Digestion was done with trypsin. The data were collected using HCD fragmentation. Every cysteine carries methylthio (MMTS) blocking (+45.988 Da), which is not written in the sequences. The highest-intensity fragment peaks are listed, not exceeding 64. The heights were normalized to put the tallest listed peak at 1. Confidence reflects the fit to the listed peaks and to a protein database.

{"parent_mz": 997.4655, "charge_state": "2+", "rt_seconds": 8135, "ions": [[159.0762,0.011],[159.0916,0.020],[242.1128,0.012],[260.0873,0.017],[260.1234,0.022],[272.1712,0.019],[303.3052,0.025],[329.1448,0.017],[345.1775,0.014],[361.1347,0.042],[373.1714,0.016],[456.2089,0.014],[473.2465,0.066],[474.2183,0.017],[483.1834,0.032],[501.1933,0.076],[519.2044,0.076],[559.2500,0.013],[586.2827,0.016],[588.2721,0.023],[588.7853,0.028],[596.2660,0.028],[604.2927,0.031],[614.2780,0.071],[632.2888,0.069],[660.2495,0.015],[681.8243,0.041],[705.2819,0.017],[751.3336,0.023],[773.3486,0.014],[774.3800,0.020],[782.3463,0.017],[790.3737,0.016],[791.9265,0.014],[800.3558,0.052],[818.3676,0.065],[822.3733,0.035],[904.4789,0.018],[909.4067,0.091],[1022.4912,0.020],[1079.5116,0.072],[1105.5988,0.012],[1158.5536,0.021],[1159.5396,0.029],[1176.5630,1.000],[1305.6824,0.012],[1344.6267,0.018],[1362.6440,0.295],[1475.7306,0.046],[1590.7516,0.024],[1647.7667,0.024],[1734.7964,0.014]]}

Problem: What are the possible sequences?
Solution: SATSGDIWPGLSAYDNSPR [99%]

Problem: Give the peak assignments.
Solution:
ion	m/z
y2	272.17
y4	473.25
y5	588.27
y6	751.33
y7	822.37
y8	909.41
y9	1022.49
y10	1079.51
y11	1176.56
y11++	588.79
y12	1362.64
y12++	681.82
y13	1475.73
y14	1590.75
y15	1647.77
y16	1734.80
b2	159.08
b3	260.12
b6	519.20
b7	632.29
b8	818.37
y11-H2O	1158.55
y11-NH3	1159.54
y12-H2O	1344.63
b3-H2O	242.11
b4-H2O	329.14
b6-H2O	501.19
b7-H2O	614.28
b8-H2O	800.36
a7	604.29
a8	790.37
int. SGD	260.09
int. TSGD	361.13
int. SGDI	373.17
imm W	159.09

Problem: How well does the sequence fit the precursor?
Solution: We calculate m/z 997.4661, so the error is -0.6 ppm.

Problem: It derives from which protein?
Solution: Bcl-2-associated transcription factor 1 (Bclaf1, Q8K019), residues 205 to 223.

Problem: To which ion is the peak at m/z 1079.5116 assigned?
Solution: It is y10 at m/z 1079.5116: the last 10 residues (GLSAYDNSPR), charge 1+.